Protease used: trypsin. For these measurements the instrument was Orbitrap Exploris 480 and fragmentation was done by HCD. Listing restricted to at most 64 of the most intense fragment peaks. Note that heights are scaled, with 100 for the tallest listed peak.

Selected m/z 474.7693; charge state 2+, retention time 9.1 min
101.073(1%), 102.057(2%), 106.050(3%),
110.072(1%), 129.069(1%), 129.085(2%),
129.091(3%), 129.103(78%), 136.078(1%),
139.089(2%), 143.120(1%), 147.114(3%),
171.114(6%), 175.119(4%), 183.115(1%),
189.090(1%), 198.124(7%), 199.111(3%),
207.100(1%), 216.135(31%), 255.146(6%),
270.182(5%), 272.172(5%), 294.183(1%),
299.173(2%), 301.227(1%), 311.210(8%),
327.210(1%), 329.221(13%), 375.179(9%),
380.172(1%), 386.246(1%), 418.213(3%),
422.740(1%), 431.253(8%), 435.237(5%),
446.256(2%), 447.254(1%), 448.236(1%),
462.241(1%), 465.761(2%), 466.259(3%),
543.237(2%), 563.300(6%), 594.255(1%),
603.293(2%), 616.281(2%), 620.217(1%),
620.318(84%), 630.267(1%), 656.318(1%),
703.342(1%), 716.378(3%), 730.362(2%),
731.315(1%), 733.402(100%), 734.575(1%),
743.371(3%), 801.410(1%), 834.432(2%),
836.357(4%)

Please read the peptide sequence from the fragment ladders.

Neutral mass 947.524 Da (precursor m/z 474.7693, 2+).

Take water plus a proton (19.018) as the start and read the y series from the C-terminus:
y1 175.119: +156.101 = R
y2 272.172: +97.053 = P
y3 435.237: +163.065 = Y
y4 563.300: +128.063 = Q
y5 620.318: +57.018 = G
y6 733.402: +113.084 = L/I
Delta mass, final y ion to intact peptide (MH+): 215.13 = a gap that may be K + S (this step gives no order)

Reading from the N-terminal end, the b series starts at a proton (1.007):
b2 216.135: +215.128 = a gap that may be K + S (this step gives no order)
b3 329.221: +113.086 = L/I
b4 386.246: +57.025 = G

Reading, N- to C-terminus: (215.128 Da)LGQYPR (unresolved stretches are given as masses). Each L may be isoleucine.

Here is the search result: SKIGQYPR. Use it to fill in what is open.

- SK: calculated 215.127, observed 215.128
Whole peptide: calculated 947.519 Da, measured 947.524.

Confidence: firm
Annotated peaks: imm Q = 101.073; imm Y = 136.078; int(IG-CO) = 143.120; int(IG) = 171.114; y1 = 175.119; b2-H2O = 198.124; b2-NH3 = 199.111; b2 = 216.135; y2-NH3 = 255.146; y2 = 272.172; int(IGQ) = 299.173; a3 = 301.227; b3-H2O = 311.210; b3 = 329.221; b4 = 386.246; y3-NH3 = 418.213; y7-NH3²⁺ = 422.740; y7²⁺ = 431.253; y3 = 435.237; precursor-H2O²⁺ = 465.761; precursor-NH3²⁺ = 466.259; y4 = 563.300; y5-NH3 = 603.293; y5 = 620.318; y6-NH3 = 716.378; y6 = 733.402